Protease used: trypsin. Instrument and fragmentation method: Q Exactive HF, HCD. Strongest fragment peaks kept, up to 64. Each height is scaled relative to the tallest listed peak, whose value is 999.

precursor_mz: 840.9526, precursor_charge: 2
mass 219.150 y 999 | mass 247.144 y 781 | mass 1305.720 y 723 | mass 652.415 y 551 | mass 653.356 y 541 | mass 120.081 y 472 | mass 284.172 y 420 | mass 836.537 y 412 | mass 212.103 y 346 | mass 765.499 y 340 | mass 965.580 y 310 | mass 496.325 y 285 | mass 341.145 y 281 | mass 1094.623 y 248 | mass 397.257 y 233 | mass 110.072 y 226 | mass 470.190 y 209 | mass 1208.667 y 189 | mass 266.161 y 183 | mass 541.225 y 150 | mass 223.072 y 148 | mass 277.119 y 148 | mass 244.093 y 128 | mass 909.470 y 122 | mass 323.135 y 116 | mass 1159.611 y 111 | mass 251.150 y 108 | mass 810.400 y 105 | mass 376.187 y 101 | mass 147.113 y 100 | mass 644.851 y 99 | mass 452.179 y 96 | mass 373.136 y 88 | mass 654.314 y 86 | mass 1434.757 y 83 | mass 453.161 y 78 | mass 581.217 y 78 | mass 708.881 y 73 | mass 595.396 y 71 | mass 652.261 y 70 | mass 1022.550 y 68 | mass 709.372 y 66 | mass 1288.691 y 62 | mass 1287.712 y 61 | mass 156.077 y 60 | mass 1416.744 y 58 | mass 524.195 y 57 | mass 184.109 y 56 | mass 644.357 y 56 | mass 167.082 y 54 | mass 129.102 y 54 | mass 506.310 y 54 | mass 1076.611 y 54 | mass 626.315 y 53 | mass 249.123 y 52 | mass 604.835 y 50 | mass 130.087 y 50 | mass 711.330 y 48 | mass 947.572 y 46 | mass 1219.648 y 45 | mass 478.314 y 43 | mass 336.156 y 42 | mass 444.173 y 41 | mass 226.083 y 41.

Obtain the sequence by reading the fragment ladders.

Precursor m/z 840.9526 at 2+ works out to 1679.891 Da neutral mass.

Here is the y series, read from the C-terminus and starting from water plus a proton (19.018):
y1 147.113: +128.095 = K
y2 284.172: +137.059 = H
y3 397.257: +113.085 = L/I
y4 496.325: +99.068 = V
y5 595.396: +99.071 = V
y6 652.415: +57.019 = G
y7 765.499: +113.084 = L/I
y8 836.537: +71.038 = A
y9 965.580: +129.043 = E
y10 1094.623: +129.043 = E
y11 1208.667: +114.044 = N
y12 1305.720: +97.053 = P
y13 1434.757: +129.037 = E
From the last y ion up to MH+: 246.14 = a gap (could be F + V, in either order)

b ladder, starting at 1.007 for a proton, read from the N-terminus:
b2 247.144: +246.137 = a gap (could be F + V, in either order)
b3 376.187: +129.043 = E

That gives [gap 246.137]EPNEEALGVVLHK; these steps do not settle the rest. L = Leu or Ile.

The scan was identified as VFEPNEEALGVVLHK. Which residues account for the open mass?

Gap 246.137 -> VF (246.137)
Its calculated mass is 1679.888 Da, and the precursor gives 1679.891.

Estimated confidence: very strong
Peak assignments: 147.113 is y1, 284.172 is y2, 397.257 is y3, 496.325 is y4, 595.396 is y5, 652.415 is y6, 765.499 is y7, 836.537 is y8, 965.580 is y9, 1094.623 is y10, 1208.667 is y11, 604.835 is y11++, 1305.720 is y12, 653.356 is y12++, 1434.757 is y13, 247.144 is b2, 376.187 is b3, 129.102 is y1-H2O, 130.087 is y1-NH3, 266.161 is y2-H2O, 478.314 is y4-H2O, 947.572 is y9-H2O, 1076.611 is y10-H2O, 1287.712 is y12-H2O, 1288.691 is y12-NH3, 644.357 is y12-H2O++, 644.851 is y12-NH3++, 1416.744 is y13-H2O, 708.881 is y13-H2O++, 709.372 is y13-NH3++, 219.150 is a2, 184.109 is int PN-CO, 212.103 is int PN, 226.083 is int NE-H2O, 244.093 is int NE, 249.123 is int FE-CO, 251.150 is int LH, 277.119 is int FE, 323.135 is int EPN-H2O, 341.145 is int EPN, 373.136 is int NEE, 444.173 is int NEEA, 470.190 is int EPNE, 541.225 is int PNEEA, 654.314 is int PNEEAL, 110.072 is H immonium, 120.081 is F immonium